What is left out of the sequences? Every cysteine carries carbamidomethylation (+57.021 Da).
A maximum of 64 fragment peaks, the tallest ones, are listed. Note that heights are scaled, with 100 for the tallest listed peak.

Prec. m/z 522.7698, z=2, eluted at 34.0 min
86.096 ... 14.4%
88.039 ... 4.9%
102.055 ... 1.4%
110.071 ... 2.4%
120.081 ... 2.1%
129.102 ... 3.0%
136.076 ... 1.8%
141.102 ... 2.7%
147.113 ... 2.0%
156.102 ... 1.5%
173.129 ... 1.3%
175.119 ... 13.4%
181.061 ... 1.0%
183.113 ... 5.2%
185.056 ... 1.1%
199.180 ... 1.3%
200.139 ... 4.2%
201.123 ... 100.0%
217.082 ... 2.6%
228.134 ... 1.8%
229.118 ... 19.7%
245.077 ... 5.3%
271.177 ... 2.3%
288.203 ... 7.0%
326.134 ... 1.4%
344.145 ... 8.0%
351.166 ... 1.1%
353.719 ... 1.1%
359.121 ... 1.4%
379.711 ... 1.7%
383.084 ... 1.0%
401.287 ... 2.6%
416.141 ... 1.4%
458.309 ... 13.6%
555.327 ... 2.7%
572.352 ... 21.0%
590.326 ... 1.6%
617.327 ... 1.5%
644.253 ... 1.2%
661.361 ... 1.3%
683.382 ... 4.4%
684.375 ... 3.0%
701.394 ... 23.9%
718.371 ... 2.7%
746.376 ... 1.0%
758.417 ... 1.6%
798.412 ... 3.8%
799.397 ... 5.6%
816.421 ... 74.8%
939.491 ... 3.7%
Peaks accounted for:
175.119,y1 +R
288.203,y2 +I
401.287,y3 +I
458.309,y4 +G
572.352,y5 +N
701.394,y6 +E
816.421,y7 +D
229.118,b2 +DL
344.145,b3 +D
644.253,b6 +ENG
271.177,y2-17
555.327,y5-17
683.382,y6-18
684.375,y6-17
798.412,y7-18
799.397,y7-17
326.134,b3-18
88.039,a1
201.123,a2
217.082,int(DE-28)
245.077,int(DE)
359.121,int(DEN)
416.141,int(DENG)
86.096,imm. L/I
102.055,imm. E
First choice: DLDENGIIR
Probability correct: 99%
Theoretical neutral mass: 1043.5247 Da; Precursor mass error: +0.3 ppm; Intensity explained: 87%; Backbone bonds with an ion: 7 of 8; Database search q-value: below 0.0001; From protein: DNA-directed RNA polymerase subunit beta (rpoB, A0A2D3LHQ5); Neutral mass: 1043.525 Da

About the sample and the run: The sample under study is from Prevotella intermedia ATCC 25611 = DSM 20706. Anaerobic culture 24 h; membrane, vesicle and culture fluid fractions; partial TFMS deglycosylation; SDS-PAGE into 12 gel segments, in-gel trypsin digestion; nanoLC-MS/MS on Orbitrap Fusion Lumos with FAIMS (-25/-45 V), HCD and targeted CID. Digestion: trypsin. The instrument in this experiment was Orbitrap Fusion Lumos.